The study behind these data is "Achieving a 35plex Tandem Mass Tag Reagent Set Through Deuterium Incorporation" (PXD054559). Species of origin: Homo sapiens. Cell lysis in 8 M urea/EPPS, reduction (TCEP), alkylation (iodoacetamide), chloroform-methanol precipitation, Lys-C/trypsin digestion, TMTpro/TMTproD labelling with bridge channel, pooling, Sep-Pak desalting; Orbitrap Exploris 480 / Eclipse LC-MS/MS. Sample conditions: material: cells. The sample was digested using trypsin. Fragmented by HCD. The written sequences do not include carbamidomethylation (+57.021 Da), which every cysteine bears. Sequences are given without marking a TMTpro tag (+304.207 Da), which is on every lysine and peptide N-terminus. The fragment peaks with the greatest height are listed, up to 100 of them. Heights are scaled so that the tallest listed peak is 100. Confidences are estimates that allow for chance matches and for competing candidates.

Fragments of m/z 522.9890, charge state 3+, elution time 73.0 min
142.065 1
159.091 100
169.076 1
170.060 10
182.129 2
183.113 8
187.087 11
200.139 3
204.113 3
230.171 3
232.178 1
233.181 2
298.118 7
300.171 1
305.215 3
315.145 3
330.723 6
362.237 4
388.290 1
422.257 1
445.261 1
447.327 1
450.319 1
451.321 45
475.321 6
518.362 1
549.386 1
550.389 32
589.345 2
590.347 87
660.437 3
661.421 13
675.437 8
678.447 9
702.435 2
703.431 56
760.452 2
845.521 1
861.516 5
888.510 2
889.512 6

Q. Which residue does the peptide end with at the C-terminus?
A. Lysine, K.

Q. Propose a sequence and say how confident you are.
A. GLDLWQVK (prob. 0.99)

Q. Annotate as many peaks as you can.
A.
ion	m/z
immonium W	159.091
int(LW)	300.171
intact tag	305.215
int(WQ)	315.145
b1	362.237
a2	447.327
y1	451.321
b2	475.321
y2	550.389
b3	590.347
y3-H2O	660.437
y3-NH3	661.421
a4	675.437
y3	678.447
b4	703.431
a5	861.516
b5	889.512

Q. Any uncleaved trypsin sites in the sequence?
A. None were missed.

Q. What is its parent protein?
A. Calreticulin (CALR, P27797), residues 315 to 322.

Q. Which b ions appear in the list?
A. b1, b2, b3, b4 and b5.